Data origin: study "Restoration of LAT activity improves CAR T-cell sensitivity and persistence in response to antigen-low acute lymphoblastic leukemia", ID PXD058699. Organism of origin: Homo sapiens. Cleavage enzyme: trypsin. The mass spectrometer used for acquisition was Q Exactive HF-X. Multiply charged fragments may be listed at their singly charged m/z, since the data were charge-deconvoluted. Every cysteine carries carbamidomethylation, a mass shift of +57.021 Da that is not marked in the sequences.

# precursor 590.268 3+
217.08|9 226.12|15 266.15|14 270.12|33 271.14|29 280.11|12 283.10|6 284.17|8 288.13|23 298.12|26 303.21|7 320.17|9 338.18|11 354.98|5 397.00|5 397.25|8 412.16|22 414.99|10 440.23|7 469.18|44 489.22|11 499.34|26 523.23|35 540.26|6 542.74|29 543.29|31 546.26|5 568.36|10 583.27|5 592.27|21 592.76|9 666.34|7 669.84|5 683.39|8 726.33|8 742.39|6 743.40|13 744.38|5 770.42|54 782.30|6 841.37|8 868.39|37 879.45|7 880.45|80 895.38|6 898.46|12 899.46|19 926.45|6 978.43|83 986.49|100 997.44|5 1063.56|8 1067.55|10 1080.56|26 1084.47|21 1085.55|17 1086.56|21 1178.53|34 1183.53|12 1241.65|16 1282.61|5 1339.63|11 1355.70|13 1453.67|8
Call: EWNGVVSESDS(+79.97)PVKR 99%
Chemical formula: C72H114N21O29P
Calculated mass: 1767.7829 Da
Residues whose order the peaks leave open: E1-W2, S9-D10, P12-V13, K14-R15
Ions assigned:
217.08,internal-SE
271.14,internal-NGV
288.13,a2
298.12,b2-18
303.21,y2
412.16,b3-18
469.18,b4-18
499.34,y4
542.74,y9^2+
568.36,y5-98
583.27,y10-18^2+
592.27,y10^2+
592.76,y10^2+ isotope
666.34,y5
683.39,y6-98
770.42,y7-98
868.39,y7
899.46,y8-98
986.49,y9-98
997.44,y8
1084.47,y9
1183.53,y10
1241.65,y12-98
1282.61,y11
1339.63,y12
1355.70,y13-98
1453.67,y13